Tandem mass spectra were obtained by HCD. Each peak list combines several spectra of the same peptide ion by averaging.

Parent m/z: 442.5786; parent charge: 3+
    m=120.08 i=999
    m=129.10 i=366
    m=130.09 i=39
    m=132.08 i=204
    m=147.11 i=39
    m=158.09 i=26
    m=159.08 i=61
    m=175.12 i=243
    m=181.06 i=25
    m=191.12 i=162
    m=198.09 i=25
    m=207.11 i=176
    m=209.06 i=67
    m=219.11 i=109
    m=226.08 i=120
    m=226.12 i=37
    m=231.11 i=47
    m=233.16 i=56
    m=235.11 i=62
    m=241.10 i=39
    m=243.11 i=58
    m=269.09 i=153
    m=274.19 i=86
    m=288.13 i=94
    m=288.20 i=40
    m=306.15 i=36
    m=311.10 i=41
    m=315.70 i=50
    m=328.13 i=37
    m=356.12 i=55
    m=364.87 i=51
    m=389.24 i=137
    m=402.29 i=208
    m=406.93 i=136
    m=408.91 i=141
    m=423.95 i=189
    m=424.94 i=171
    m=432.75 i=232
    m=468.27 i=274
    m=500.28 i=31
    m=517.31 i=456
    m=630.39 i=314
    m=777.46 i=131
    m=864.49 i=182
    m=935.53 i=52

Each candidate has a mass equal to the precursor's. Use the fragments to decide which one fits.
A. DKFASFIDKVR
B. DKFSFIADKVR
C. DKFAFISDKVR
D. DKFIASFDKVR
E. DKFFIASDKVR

DKFASFIDKVR, listed as A. Matching b and y ions: 12 for A, 6 for B, 8 for C, 6 for D and 6 for E.

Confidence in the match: 98%
Ions assigned: F immonium = 120.08, y1-NH3 = 158.09, internal AS = 159.08, y1 = 175.12, internal FA-CO = 191.12, internal SF-CO = 207.11, internal FA = 219.11, b2-H2O = 226.12, internal SF = 235.11, y2 = 274.19, internal FAS-H2O = 288.13, internal FAS = 306.15, y5++ = 315.70, y6++ = 389.24, y3 = 402.29, y7++ = 432.75, y8++ = 468.27, y4-NH3 = 500.28, y4 = 517.31, y5 = 630.39, y6 = 777.46, y7 = 864.49, y8 = 935.53